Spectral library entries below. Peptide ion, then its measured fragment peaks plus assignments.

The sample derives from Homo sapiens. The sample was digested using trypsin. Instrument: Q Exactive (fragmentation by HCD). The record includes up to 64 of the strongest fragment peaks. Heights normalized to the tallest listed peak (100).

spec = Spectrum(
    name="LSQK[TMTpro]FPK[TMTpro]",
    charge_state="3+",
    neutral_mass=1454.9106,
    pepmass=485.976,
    peakList=[(101.071,37,"imm(Q)"),(102.055,6),(104.071,6),(105.066,11),(110.071,37),(120.081,66,"imm(F)"),(122.081,4),(136.076,16),(139.050,3),(155.118,5),(173.128,13,"a2"),(175.119,12),(181.061,6),(183.113,4,"b2-H2O"),(188.143,8),(194.647,9),(198.087,4),(199.071,5),(200.139,5),(201.123,10,"b2"),(215.139,14),(216.098,18),(230.170,14),(232.177,3),(233.164,5),(233.180,8),(258.185,4),(274.690,15,"y2 2+"),(304.210,5),(305.214,83,"cleaved tag"),(311.170,5,"b3-H2O"),(321.209,3),(323.224,14),(324.703,9),(376.251,3),(378.267,4),(387.283,4),(388.287,92),(405.314,10),(406.261,3),(418.298,4),(433.273,5),(434.256,5),(436.230,5),(437.234,6),(451.319,51,"y1"),(461.304,14),(490.295,10),(516.346,3),(544.341,10),(547.370,5),(548.372,100,"y2"),(552.380,8),(561.368,13),(580.377,7),(589.364,6),(620.404,4),(648.399,18,"int(SQK[TMTpro])"),(676.394,7),(695.440,6,"y3"),(708.348,4),(709.352,8),(820.420,3),(866.426,4)]
)
Match confidence: 90%

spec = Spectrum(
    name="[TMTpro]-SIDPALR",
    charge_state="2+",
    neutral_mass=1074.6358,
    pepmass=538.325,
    peakList=[(110.072,3),(112.087,2,"imm(R-NH3)"),(115.087,2),(116.071,2),(120.081,1),(136.076,1),(141.102,3,"int(PA-CO)"),(156.113,3),(157.108,1,"y1-H2O"),(157.133,1,"int(AL-CO)"),(158.092,5,"y1-NH3"),(169.097,11,"int(PA)"),(175.119,24,"y1"),(185.128,1,"int(AL)"),(228.170,2),(230.170,3),(233.180,1),(271.176,7,"y2-NH3"),(282.181,4,"int(PAL)"),(284.124,2,"int(DPA)"),(288.203,2,"y2"),(299.207,1),(305.214,2,"cleaved tag"),(323.225,1),(342.213,3,"y3-NH3"),(392.246,5,"b1"),(396.260,2),(422.239,1),(438.282,2,"y4-H2O"),(439.266,11,"y4-NH3"),(451.320,1),(456.242,1),(456.292,100,"y4"),(477.334,1,"a2"),(505.331,3,"b2"),(548.374,1),(554.293,1,"y5-NH3"),(619.355,1),(620.357,23,"b3"),(788.447,3,"b5"),(903.499,1),(914.507,2),(915.506,4),(918.517,3),(919.520,4),(920.525,5)]
)
Match confidence: 98%

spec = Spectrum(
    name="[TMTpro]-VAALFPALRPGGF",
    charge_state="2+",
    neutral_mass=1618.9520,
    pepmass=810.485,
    peakList=[(101.071,10),(102.055,17),(110.072,32),(120.081,67,"imm(F)"),(136.076,39),(141.102,13),(155.081,18),(159.092,23),(169.097,28),(169.133,10),(173.128,10),(175.119,16),(187.144,10),(197.128,11),(212.103,14,"int(PGG)"),(230.170,39),(233.180,18),(256.166,12,"int(AAL)"),(282.181,18,"int(PAL)"),(305.214,59,"cleaved tag"),(323.225,10),(376.288,51,"a1"),(377.182,38,"y4"),(396.261,11),(404.283,78,"b1"),(418.299,16),(420.241,19),(421.256,58),(438.282,14,"int(PALR)"),(451.320,53),(468.278,17),(475.320,43,"b2"),(487.320,11),(516.256,17,"y5-NH3"),(546.357,54,"b3"),(564.403,12),(568.324,12),(577.272,11),(583.305,29),(622.395,14,"b9 2+"),(650.387,11),(659.441,55,"b4"),(696.389,42),(736.948,14),(779.421,16),(797.431,19,"y8-NH3"),(805.383,16),(806.510,38,"b5"),(813.411,27),(814.457,47,"y8"),(961.524,24,"y9"),(1074.612,15,"y10"),(1145.646,24,"y11"),(1216.684,52,"y12"),(1312.757,13),(1315.759,18),(1317.774,15),(1390.800,12),(1442.808,11),(1458.825,63),(1459.826,92),(1462.836,53),(1463.840,68),(1464.843,100)]
)
Match confidence: 99%